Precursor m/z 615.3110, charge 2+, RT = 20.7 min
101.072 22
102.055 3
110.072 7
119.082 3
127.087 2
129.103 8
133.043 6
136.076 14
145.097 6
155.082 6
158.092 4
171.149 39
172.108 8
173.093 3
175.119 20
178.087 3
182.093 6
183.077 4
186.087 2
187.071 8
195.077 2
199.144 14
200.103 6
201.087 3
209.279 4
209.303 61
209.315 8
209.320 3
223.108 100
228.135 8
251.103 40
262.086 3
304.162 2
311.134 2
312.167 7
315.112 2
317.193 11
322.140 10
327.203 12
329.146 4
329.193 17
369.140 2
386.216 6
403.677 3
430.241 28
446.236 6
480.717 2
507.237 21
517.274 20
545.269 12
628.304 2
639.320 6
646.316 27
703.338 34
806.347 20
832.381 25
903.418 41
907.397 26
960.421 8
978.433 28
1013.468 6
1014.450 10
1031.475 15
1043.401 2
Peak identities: 903.418 y9, 171.149 a2, 703.338 y7, 646.316 y6, 832.381 y8, 101.072 Q immonium, 507.237 y10-H2O(2+), 175.119 y1, 517.274 y5, 1031.475 y10, 199.144 b2, 327.203 b3, 317.193 y3, 1014.450 y10-NH3, 1013.468 y10-H2O, 446.236 y4, 158.092 y1-NH3, 329.146 internal QAE, 102.055 E immonium, 311.134 internal QAE-H2O, 628.304 y6-H2O
Proposed peptides:
* VVQAEGEAEAAR (prob. 99%)
Modifications: none | Formula: C50H84N16O20 | Calculated monoisotopic mass: 1228.6048 Da | Error: +2.2 ppm | Matched intensity: 40% | Cleavages seen: 9 of 11 | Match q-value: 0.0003 | Stretches of unproven order: none

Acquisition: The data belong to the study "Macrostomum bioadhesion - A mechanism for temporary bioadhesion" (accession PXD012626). Sample from Macrostomum lignano. Conditions of this sample: strain: DV1; material: tail tissue; extract: deglycosylated. Protease for the digest: trypsin. Tandem mass spectra were obtained on Q Exactive by means of HCD fragmentation.